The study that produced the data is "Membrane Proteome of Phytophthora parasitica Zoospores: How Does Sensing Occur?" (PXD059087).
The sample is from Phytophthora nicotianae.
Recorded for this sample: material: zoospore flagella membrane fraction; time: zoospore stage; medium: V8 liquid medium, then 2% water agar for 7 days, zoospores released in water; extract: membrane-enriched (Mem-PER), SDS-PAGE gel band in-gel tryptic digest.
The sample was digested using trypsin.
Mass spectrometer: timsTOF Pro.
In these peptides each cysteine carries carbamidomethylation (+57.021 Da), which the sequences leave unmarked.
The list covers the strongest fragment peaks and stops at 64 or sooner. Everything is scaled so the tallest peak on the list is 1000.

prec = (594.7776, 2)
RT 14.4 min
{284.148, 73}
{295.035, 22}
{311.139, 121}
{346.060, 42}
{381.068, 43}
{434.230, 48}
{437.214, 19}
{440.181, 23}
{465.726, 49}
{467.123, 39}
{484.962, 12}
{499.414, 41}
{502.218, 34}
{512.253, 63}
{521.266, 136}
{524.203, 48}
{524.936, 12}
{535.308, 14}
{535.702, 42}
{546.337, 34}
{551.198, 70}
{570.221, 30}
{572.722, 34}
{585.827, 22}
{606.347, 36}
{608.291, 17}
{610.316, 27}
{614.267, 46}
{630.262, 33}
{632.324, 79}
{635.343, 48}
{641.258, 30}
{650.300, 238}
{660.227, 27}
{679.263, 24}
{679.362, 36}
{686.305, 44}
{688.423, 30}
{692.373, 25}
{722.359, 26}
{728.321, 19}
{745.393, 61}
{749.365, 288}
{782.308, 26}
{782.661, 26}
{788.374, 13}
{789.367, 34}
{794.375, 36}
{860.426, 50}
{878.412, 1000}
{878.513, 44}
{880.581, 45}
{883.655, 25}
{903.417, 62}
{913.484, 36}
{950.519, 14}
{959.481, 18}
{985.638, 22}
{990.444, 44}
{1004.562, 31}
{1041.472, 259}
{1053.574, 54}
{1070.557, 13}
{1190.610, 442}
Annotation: [(878.412, "y8+"), (749.365, "y7+"), (1041.472, "y9+"), (650.300, "y6+"), (311.139, "b2+"), (434.230, "y4+"), (440.181, "b3+")]
Call: FYEVESDATK
Probability: 0.99
Modified residues: none; Molecular formula: C53H77N11O20; Monoisotopic mass: 1187.5346 Da; Intensity explained: 44%; Cleavages seen: 5 of 9; Measured neutral mass: 1187.541 Da; Order taken from the database: E5-S6, D7-K10